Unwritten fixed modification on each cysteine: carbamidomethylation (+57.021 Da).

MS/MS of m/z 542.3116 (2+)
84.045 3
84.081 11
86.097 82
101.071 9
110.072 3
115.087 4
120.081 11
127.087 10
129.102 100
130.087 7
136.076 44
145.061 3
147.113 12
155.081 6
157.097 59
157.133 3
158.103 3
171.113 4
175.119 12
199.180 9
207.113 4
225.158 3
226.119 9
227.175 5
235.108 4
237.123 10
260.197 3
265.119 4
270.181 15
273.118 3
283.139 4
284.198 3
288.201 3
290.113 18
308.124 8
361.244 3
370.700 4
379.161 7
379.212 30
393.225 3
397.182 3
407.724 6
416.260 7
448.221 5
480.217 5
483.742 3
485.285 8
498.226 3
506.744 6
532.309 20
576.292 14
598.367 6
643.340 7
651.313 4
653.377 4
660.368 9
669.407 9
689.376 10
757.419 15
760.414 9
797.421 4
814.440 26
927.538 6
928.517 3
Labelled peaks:
147.113	y(1) +K
260.197	y(2) +I
361.244	y(3) +T
532.309	y(5) +GN
660.368	y(6) +Q
757.419	y(7) +P
379.212	y(7)^2
814.440	y(8) +G
407.724	y(8)^2
157.097	b(1) +[Carbamyl]-I
270.181	b(2) +L
130.087	y(1)-NH3
643.340	y(6)-NH3
370.700	y(7)-NH3^2
797.421	y(8)-NH3
129.102	a(1)
127.087	internal-GP-CO
155.081	internal-GP
171.113	internal-LG
226.119	internal-PQ
273.118	internal-GNT
283.139	internal-GPQ
397.182	internal-PQGN
84.045	imm Q-NH3
84.081	imm K-NH3
86.097	imm L/I
101.071	imm Q
158.103	b(1) M+1
Candidates:
1. [Carbamyl]-ILGPQGNTIK | very high
PTMs: carbamylation on the N-terminus; Formula: C47H82N14O15; Monoisotopic mass: 1082.6084 Da; Mass error: +0.2 ppm; Intensity explained: 64%; Bond coverage: 8 of 9; Protein: KH domain-containing, RNA-binding, signal transduction-associated protein 1 (KHDRBS1, Q07666); Taxon: Homo sapiens; Residues whose order the peaks leave open: G6-N7

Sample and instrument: Origin (species): Homo sapiens. Sample details: material: lung tissue; clinical group: lung squamous cell carcinoma tumor; method: label-free LC-MS/MS, Q Exactive, basic reversed-phase fractionation; fraction: bRPLC fraction 02. Enzymatic digestion was performed using trypsin. MS/MS fragmentation: HCD.